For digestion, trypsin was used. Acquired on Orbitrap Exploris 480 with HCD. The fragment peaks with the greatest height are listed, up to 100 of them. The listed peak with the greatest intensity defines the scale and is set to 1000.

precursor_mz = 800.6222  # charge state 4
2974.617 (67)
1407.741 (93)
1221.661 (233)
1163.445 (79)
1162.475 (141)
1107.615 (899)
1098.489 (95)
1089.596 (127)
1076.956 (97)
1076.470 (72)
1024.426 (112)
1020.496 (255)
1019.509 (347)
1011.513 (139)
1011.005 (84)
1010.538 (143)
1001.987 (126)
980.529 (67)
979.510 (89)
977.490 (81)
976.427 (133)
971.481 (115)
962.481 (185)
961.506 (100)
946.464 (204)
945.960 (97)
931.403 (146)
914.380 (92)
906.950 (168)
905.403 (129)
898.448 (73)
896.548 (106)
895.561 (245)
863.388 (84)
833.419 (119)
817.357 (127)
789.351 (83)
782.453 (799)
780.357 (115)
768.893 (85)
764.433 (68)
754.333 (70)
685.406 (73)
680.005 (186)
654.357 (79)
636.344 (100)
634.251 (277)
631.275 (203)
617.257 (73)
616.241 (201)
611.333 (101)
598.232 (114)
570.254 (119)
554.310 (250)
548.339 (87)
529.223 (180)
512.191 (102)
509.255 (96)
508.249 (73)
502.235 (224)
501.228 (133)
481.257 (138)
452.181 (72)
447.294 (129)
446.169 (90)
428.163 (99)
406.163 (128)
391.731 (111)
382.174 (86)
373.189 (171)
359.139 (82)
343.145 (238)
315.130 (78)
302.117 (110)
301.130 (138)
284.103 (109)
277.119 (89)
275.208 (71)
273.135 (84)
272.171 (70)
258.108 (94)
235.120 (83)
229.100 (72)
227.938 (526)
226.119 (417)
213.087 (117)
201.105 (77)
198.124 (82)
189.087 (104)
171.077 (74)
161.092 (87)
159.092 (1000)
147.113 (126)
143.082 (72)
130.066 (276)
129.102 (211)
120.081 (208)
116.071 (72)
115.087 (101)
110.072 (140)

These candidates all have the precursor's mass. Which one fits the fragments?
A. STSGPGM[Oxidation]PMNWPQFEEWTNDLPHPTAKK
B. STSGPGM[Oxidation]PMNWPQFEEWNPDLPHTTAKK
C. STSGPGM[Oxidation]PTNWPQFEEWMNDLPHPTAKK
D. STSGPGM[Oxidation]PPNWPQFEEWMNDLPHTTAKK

It is B, STSGPGM[Oxidation]PMNWPQFEEWNPDLPHTTAKK. Count of matched b and y ions: 14 for A, 20 for B, 5 for C and 9 for D.

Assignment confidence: 0.99
Annotated peaks: 110.07 H immonium | 120.08 F immonium | 129.10 y1-18 | 147.11 y1 | 159.09 W immonium | 161.09 a2 | 171.08 b2-18 | 189.09 b2 | 198.12 PQ-28 internal | 201.11 PM-28 internal | 213.09 PD internal | 226.12 PQ internal | 229.10 PM internal | 235.12 PH internal | 258.11 b3-18 | 273.14 NW-28 internal | 275.21 y2 | 277.12 FE internal | 301.13 NW internal | 302.12 PGM[Oxidation] internal | 315.13 b4-18 | 343.15 PMN internal | 359.14 GPGM[Oxidation] internal | 373.19 PQF internal | 391.73 y7^2+ | 406.16 FEE internal | 447.29 y4 | 508.25 PHTTA internal | 529.22 PMNW internal | 548.34 y5 | 554.31 y10^2+ | 570.25 b7-64 | 611.33 y11^2+ | 616.24 b7-18 | 631.28 PQFEE internal | 634.25 b7 | 636.34 PHTTAK internal | 680.01 y17^3+ | 685.41 y6 | 754.33 PMNWPQ internal | 764.43 y7-18 | 768.89 y13^2+ | 782.45 y7 | 817.36 PQFEEW internal | 833.42 y14^2+ | 898.45 y15-17^2+ | 906.95 y15^2+ | 1011.01 y17-17^2+ | 1011.51 y17-17^2+ M+1 | 1019.51 y17^2+ | 1089.60 y10-18 | 1107.62 y10 | 1162.48 b11 | 1221.66 y11 | 1407.74 y12